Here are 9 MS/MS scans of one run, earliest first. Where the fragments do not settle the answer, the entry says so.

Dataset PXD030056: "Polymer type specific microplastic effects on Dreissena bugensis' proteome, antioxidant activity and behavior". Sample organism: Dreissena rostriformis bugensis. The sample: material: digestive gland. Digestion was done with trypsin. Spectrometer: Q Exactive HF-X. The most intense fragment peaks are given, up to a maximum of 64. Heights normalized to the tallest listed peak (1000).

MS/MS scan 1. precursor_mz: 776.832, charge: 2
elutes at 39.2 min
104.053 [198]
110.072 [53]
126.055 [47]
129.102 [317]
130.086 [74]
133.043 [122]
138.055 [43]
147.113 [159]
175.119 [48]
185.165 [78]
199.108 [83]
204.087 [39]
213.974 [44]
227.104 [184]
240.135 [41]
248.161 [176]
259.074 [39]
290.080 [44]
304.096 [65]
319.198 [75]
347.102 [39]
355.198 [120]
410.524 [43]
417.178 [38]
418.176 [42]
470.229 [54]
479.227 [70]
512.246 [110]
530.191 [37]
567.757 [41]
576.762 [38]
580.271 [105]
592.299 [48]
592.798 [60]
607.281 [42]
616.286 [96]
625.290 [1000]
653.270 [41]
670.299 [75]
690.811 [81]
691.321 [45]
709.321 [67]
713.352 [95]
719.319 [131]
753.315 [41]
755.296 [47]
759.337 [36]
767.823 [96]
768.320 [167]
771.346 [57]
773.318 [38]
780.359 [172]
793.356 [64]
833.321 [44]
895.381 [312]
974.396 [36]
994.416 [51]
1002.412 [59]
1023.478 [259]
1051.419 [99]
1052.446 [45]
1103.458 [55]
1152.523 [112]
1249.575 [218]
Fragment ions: 147.113 -> y1, 994.416 -> y9, 1051.419 -> y10, 129.102 -> y1-H2O, 130.086 -> y1-NH3, 753.315 -> b7-NH3, 185.165 -> a2, 767.823 -> parent-H2O++, 768.320 -> parent-NH3++, 133.043 -> Imm-C(cam)
Proposed sequence: VIC[Carbamidomethyl]EGPNC[Carbamidomethyl]GTSGC[Propionamide]K
Conf.: very weak, 35%
Close rivals: another sequence or form (moderate, 65%)

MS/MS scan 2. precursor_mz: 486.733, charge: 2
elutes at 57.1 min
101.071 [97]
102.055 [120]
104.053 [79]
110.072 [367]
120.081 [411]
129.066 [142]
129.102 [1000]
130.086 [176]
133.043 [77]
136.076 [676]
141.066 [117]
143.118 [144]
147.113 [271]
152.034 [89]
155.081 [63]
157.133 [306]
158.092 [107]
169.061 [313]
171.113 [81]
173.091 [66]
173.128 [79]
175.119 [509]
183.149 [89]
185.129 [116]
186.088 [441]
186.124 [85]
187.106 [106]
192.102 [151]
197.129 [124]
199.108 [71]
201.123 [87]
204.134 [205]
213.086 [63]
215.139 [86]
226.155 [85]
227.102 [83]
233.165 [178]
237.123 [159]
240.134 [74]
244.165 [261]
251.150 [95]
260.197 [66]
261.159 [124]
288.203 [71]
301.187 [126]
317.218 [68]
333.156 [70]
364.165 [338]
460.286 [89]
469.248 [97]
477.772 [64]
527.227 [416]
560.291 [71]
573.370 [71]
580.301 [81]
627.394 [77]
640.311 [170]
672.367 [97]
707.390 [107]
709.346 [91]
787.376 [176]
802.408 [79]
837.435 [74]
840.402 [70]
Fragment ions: 147.113 -> y1, 204.134 -> y2, 364.165 -> y3, 527.227 -> y4, 640.311 -> y5, 787.376 -> y6, 186.088 -> b2, 333.156 -> b3, 129.102 -> y1-H2O, 130.086 -> y1-NH3, 186.124 -> y2-H2O, 187.106 -> y2-NH3, 169.061 -> b2-NH3, 158.092 -> a2, 101.071 -> Imm-Q, 120.081 -> Imm-F, 133.043 -> Imm-C(cam), 136.076 -> Imm-Y
Proposed sequence: GQFIYC[Carbamidomethyl]GK
Conf.: very strong, 99%
Close rivals: none
Source protein: Large ribosomal subunit protein uL2 (DPMN_139097, A0A9D4G8E8)
Order not fixed by the main ion series: G1-Q2

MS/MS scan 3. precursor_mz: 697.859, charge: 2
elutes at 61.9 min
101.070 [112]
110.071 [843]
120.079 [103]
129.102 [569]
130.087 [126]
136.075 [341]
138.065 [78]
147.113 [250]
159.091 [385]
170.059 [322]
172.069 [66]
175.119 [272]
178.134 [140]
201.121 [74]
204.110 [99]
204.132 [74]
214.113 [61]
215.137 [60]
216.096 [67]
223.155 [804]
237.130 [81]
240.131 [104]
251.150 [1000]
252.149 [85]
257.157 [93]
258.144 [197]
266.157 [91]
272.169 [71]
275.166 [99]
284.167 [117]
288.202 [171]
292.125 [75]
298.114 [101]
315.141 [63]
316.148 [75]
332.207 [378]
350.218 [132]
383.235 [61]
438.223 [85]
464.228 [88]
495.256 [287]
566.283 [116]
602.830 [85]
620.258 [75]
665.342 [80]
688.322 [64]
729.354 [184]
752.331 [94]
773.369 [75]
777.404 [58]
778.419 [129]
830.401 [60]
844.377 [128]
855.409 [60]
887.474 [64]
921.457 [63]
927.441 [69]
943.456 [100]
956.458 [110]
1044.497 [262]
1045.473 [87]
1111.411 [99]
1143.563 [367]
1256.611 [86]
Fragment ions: 147.113 -> y1, 495.256 -> y4, 729.354 -> y6, 844.377 -> y7, 943.456 -> y8, 1044.497 -> y9, 1143.563 -> y10, 251.150 -> b2, 350.218 -> b3, 129.102 -> y1-H2O, 130.087 -> y1-NH3, 258.144 -> y2-NH3, 332.207 -> b3-H2O, 223.155 -> a2, 201.121 -> int(VT), 316.148 -> int(TVD), 101.070 -> Imm-Q, 110.071 -> Imm-H, 136.075 -> Imm-Y
Proposed sequence: HLVTVDYAGYQK selected as M+1
Conf.: very strong, 99%
Close rivals: none
Source protein: N-acetyltransferase domain-containing protein (DPMN_172686, A0A9D4E2R4)
Order not fixed by the main ion series: H1-L2, Y7-A8, G9-Q11

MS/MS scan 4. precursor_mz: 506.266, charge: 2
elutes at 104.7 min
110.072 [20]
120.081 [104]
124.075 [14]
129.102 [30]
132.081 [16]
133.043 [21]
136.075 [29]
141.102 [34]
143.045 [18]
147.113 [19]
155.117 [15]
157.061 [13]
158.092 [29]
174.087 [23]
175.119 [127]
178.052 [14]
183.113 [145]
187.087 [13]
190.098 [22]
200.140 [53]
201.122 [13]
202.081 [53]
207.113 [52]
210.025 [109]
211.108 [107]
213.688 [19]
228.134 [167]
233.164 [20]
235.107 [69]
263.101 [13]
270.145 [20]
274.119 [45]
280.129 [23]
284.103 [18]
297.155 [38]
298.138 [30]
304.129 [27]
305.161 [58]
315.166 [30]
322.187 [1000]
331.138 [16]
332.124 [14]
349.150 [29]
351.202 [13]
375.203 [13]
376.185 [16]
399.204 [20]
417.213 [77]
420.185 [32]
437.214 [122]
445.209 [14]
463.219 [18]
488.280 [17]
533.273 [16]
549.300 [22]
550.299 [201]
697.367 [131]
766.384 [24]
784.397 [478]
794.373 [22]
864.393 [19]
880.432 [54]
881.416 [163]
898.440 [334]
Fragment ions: 175.119 -> y1, 322.187 -> y2, 437.214 -> y3, 550.299 -> y4, 697.367 -> y5, 784.397 -> y6, 898.440 -> y7, 228.134 -> b2, 315.166 -> b3, 158.092 -> y1-NH3, 305.161 -> y2-NH3, 420.185 -> y3-NH3, 533.273 -> y4-NH3, 766.384 -> y6-H2O, 880.432 -> y7-H2O, 881.416 -> y7-NH3, 211.108 -> b2-NH3, 297.155 -> b3-H2O, 298.138 -> b3-NH3, 445.209 -> b4-NH3, 200.140 -> a2, 174.087 -> int(NS-CO), 202.081 -> int(NS), 207.113 -> int(SF-CO), 235.107 -> int(SF), 263.101 -> int(DF), 331.138 -> int(NSF-H2O), 349.150 -> int(NSF), 376.185 -> int(FLD), 463.219 -> int(SFLD), 120.081 -> Imm-F
Proposed sequence: INSFLDFR
Conf.: very strong, 99%
Close rivals: none
Order not fixed by the main ion series: none

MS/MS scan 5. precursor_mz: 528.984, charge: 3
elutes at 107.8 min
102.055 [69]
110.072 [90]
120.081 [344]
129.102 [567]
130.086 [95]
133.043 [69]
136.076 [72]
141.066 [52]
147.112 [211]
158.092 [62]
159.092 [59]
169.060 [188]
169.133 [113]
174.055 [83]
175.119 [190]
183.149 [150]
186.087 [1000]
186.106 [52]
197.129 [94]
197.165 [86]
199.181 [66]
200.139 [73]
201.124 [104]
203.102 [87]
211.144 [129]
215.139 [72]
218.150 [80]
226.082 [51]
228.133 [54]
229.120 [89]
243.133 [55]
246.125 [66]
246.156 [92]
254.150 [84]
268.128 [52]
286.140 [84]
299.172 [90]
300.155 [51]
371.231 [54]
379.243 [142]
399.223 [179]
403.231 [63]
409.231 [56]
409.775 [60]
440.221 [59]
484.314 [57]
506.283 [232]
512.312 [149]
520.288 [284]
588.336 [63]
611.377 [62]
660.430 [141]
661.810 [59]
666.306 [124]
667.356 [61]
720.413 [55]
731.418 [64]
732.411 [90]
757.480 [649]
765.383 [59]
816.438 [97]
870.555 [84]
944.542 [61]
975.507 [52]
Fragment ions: 147.112 -> y1, 218.150 -> y2, 588.336 -> y5, 816.438 -> y7, 944.542 -> y8, 129.102 -> y1-H2O, 130.086 -> y1-NH3, 200.139 -> y2-H2O, 201.124 -> y2-NH3, 169.133 -> b3-H2O++, 102.055 -> Imm-E
Proposed sequence: KIIDAVKDLLQEAK selected as M+1
Conf.: strong, 85%
Close rivals: another sequence or form (very weak, 15%)
Source protein: DNA sliding clamp PCNA (DPMN_027015, A0A9D4LUG0)
Order not fixed by the main ion series: K1-V6, D8-L9, L10-E12

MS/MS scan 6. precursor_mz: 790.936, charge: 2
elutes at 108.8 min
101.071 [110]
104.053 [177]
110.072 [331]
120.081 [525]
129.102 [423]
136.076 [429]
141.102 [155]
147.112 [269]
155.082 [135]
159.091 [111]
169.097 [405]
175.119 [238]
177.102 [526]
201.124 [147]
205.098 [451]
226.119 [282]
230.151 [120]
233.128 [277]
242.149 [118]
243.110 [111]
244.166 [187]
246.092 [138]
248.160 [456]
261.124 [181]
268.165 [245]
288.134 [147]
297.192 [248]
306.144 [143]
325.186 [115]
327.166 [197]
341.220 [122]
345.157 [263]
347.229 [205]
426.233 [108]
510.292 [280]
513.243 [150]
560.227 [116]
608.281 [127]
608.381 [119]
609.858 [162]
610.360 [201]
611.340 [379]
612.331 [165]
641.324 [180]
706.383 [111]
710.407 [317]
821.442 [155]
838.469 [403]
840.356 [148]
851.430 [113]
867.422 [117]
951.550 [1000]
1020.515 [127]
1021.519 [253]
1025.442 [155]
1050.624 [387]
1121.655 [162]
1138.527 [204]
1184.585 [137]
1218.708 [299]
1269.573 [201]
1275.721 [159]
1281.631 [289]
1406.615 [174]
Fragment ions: 147.112 -> y1, 248.160 -> y2, 347.229 -> y3, 510.292 -> y4, 611.340 -> y5, 710.407 -> y6, 838.469 -> y7, 951.550 -> y8, 1050.624 -> y9, 1121.655 -> y10, 1218.708 -> y11, 609.858 -> y11++, 1275.721 -> y12, 205.098 -> b2, 306.144 -> b3, 129.102 -> y1-H2O, 230.151 -> y2-H2O, 821.442 -> y7-NH3, 288.134 -> b3-H2O, 345.157 -> b4-H2O, 513.243 -> b6-H2O, 177.102 -> a2, 141.102 -> int(PA-CO), 155.082 -> int(GP), 169.097 -> int(PA), 201.124 -> int(VT), 226.119 -> int(GPA), 242.149 -> int(LQ), 268.165 -> int(PAV), 325.186 -> int(GPAV), 327.166 -> int(TGPA), 341.220 -> int(VLQ), 101.071 -> Imm-Q, 120.081 -> Imm-F, 136.076 -> Imm-Y, 610.360 -> y11++ M+1
Proposed sequence: GFTGPAVLQVTYVTK
Conf.: very strong, 99%
Close rivals: none
Source protein: Uncharacterized protein (DPMN_097920, A0A9D4LBC7)
Order not fixed by the main ion series: G1-F2

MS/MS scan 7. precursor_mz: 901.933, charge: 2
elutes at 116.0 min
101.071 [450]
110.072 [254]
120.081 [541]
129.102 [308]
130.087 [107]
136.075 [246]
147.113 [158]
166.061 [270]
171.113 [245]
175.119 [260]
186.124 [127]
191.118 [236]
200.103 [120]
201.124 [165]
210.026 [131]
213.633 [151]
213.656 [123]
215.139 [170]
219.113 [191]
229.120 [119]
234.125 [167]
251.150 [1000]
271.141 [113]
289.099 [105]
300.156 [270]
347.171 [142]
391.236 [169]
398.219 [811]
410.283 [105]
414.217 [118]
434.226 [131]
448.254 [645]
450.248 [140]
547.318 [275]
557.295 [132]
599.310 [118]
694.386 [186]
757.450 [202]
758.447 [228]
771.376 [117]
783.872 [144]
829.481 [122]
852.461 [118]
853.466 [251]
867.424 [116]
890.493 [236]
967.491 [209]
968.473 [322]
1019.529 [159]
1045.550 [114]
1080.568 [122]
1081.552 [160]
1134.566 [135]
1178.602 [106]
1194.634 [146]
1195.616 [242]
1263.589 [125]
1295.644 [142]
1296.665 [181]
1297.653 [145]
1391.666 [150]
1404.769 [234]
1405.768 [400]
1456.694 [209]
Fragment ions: 147.113 -> y1, 391.236 -> y3, 448.254 -> y4, 547.318 -> y5, 694.386 -> y6, 852.461 -> y8, 967.491 -> y9, 1080.568 -> y10, 1194.634 -> y11, 1295.644 -> y12, 219.113 -> b2, 347.171 -> b3, 129.102 -> y1-H2O, 130.087 -> y1-NH3, 783.872 -> y14-NH3++, 191.118 -> a2, 101.071 -> Imm-Q, 120.081 -> Imm-F, 853.466 -> y8 M+1
Proposed sequence: FAQC[Carbamidomethyl]TNLDSAFVGPFK selected as M+1
Conf.: weak, 55%
Close rivals: FAQC[Carbamidomethyl]TN[Deamidated]LDSAFVGPFK (weak, 40%)
Either deamidation, or the instrument picked a heavier isotope.
Source protein: Uncharacterized protein (DPMN_089869, A0A9D4QXU3)

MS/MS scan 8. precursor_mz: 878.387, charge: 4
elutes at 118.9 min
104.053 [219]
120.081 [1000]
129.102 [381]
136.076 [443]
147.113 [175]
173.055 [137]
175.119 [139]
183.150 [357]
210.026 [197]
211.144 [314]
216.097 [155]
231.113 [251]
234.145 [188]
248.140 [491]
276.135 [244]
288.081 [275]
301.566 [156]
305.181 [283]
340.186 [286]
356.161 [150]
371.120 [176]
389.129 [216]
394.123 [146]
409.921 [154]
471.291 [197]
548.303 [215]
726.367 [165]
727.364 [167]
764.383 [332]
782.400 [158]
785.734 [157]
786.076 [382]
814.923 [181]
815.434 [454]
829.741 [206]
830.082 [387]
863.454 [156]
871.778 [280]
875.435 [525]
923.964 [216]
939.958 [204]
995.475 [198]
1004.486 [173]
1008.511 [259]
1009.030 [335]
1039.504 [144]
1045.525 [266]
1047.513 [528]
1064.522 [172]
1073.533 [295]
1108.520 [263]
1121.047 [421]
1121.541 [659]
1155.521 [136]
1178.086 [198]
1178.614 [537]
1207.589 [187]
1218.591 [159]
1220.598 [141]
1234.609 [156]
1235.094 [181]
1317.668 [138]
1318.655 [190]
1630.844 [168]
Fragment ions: 147.113 -> y1, 305.181 -> y3, 548.303 -> y5, 764.383 -> y7, 863.454 -> y8, 1108.520 -> y10, 1207.589 -> y11, 782.400 -> y14++, 875.435 -> y16++, 939.958 -> y17++, 1047.513 -> y19++, 1121.047 -> y20++, 1234.609 -> y22++, 173.055 -> b2, 288.081 -> b3, 389.129 -> b4, 129.102 -> y1-H2O, 1317.668 -> y12-H2O, 1318.655 -> y12-NH3, 995.475 -> y18-NH3++, 371.120 -> b4-H2O, 394.123 -> int(DDY), 104.053 -> Imm-M, 120.081 -> Imm-F, 136.076 -> Imm-Y, 1121.541 -> y20++ M+1
Proposed sequence: DGDTEDDYMNLFSQEGEVEKVNMVTDKDTGK selected as M+1
Conf.: strong, 95%
Close rivals: none
Source protein: RRM domain-containing protein (DPMN_153994, A0A9D4J5B4)
Order not fixed by the main ion series: D1-G2, E5-M9, N10-L11, S13-Q14, G16-E17, V18-K20, N22-M23, T25-D26, K27-D28, T29-G30

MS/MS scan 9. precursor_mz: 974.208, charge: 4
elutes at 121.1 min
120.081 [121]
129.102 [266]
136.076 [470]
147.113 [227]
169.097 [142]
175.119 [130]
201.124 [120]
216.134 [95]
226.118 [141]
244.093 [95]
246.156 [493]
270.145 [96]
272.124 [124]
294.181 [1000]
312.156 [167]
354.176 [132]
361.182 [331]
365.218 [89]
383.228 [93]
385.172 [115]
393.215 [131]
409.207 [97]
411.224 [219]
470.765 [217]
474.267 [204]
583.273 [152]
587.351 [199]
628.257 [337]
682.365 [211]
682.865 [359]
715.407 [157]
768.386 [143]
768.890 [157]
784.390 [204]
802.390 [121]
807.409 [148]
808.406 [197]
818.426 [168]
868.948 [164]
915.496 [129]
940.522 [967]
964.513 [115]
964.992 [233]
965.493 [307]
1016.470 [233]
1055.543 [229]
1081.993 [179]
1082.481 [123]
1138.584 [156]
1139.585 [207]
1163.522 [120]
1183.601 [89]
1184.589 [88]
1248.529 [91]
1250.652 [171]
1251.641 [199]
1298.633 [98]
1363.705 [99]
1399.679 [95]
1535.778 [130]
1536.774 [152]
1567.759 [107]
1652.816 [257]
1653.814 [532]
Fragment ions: 175.119 -> y1, 246.156 -> y2, 361.182 -> y3, 474.267 -> y4, 587.351 -> y5, 294.181 -> y5++, 715.407 -> y6, 940.522 -> y8, 470.765 -> y8++, 1055.543 -> y9, 1183.601 -> y10, 1298.633 -> y11, 1399.679 -> y12, 1567.759 -> y14, 784.390 -> y14++, 802.390 -> b8, 1016.470 -> b19++, 1081.993 -> b20++, 1163.522 -> b21++, 201.124 -> a2, 169.097 -> int(PA), 216.134 -> int(SK), 226.118 -> int(PQ), 244.093 -> int(DQ), 270.145 -> int(PAT), 354.176 -> int(PQQ), 385.172 -> int(PATD), 628.257 -> int(PATDQD), 136.076 -> Imm-Y
Proposed sequence: DISKDATAIYIEGTAHC[Carbamidomethyl]ANMYPATDQDPQQLIDAR selected as M+1
Conf.: strong, 90%
Close rivals: none
Source protein: Serine protease K12H4.7 (DPMN_169531, A0A9D4ICC0)
Order not fixed by the main ion series: D1-A8, I9-N19, P22-A23, P28-Q29